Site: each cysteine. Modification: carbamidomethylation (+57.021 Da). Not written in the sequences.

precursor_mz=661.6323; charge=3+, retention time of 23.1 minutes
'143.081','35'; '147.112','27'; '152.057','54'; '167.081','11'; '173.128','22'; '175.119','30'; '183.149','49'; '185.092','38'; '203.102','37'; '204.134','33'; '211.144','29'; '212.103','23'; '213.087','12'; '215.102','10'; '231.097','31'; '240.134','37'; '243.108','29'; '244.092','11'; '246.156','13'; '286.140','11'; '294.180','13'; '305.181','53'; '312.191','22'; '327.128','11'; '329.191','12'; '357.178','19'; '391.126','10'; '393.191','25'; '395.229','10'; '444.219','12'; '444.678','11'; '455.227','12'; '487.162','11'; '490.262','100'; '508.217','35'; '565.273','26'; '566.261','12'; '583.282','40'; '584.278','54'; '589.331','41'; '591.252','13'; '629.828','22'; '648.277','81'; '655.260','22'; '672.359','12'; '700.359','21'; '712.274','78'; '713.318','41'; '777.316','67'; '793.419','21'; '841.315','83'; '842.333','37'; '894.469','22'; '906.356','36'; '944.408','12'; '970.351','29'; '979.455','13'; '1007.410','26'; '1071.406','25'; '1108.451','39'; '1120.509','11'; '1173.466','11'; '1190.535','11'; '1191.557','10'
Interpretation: EKNQTPITTEEGM[Oxidation]DM[Oxidation]AR 0.99
Formula: C78H131N23O33S2
Mass error: +1.5 ppm
Cleavages seen: 8 of 16
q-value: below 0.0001
Protein: Uncharacterized protein (PANT1444_LOCUS16949, A0A7S0F3U2)
Organism: Phaeocystis antarctica
Neutral mass: 1981.875 Da
Peaks accounted for: 175.119 [y1+], 246.156 [y2+], 393.191 [y3+], 508.217 [y4+], 712.274 [y6+], 841.315 [y7+], 970.351 [y8+], 1071.406 [y9+], 329.191 [y3-CH4SO+], 444.219 [y4-CH4SO+], 591.252 [y5-CH4SO+], 648.277 [y6-CH4SO+], 777.316 [y7-CH4SO+], 906.356 [y8-CH4SO+], 1007.410 [y9-CH4SO+], 1108.451 [y10-CH4SO+], 240.134 [b2-H2O+], 583.282 [b5-H2O+], 793.419 [b7-H2O+], 894.469 [b8-H2O+], 294.180 [internal-TPI-H2O], 312.191 [internal-TPI]

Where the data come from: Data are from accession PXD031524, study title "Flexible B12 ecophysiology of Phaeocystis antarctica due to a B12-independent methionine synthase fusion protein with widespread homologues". The biological source of the sample is Phaeocystis antarctica. Tryptic digests of culture proteins; trap and C18 reverse-phase nano-LC (140 min gradient) on a Q Exactive Orbitrap, data-dependent top-10 MS2, label-free. Digestion of the proteins employed trypsin. Spectra from Q Exactive.